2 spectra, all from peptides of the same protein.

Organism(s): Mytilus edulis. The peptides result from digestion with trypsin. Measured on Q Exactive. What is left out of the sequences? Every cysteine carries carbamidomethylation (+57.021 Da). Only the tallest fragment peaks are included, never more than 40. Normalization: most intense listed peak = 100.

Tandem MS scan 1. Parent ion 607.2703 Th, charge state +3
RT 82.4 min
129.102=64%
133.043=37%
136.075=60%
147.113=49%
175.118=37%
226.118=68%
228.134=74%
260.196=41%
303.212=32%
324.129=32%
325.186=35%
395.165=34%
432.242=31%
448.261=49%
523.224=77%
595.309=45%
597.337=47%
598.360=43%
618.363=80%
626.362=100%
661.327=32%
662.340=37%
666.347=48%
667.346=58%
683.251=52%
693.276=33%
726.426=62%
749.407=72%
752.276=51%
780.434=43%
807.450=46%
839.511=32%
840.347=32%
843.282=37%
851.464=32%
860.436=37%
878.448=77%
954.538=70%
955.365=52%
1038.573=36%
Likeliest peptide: ADHAQCCVEMGLGMIK, probability 99%
Annotation:
y1 147.113
y2 260.196
y4 448.261
y6 618.363
y7 749.407
y8 878.448
b3 324.129
b4 395.165
b5 523.224
b6 683.251
b7 843.282
y1-H2O 129.102
y8-H2O 860.436
int. GLG 228.134
immonium C(cam) 133.043

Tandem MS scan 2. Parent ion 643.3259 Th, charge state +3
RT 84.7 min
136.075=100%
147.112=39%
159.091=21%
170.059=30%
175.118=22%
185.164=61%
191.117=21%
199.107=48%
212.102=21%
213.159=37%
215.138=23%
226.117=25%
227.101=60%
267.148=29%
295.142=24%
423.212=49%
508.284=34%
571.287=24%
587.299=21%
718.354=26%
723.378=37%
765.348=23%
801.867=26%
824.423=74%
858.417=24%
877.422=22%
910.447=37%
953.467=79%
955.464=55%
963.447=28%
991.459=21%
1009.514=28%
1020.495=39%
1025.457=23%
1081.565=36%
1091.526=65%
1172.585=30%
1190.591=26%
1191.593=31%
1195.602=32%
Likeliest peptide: VLIEDYNKETSQFSVR, probability 90%
Annotation:
y1 175.118
y4 508.284
y6 723.378
y7 824.423
y8 953.467
y9 1081.565
y10 1195.602
y13++ 801.867
y14++ 858.417
b2 213.159
b15++ 877.422
a2 185.164
immonium Y 136.075

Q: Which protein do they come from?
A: Adenylate cyclase type 9 (MEDL_18127, A0A8S3RER8).

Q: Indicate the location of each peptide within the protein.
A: ADHAQCCVEMGLGMIK (382-397), VLIEDYNKETSQFSVR (485-500).

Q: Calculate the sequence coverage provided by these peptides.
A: 32 of 1132 residues, which is 3%.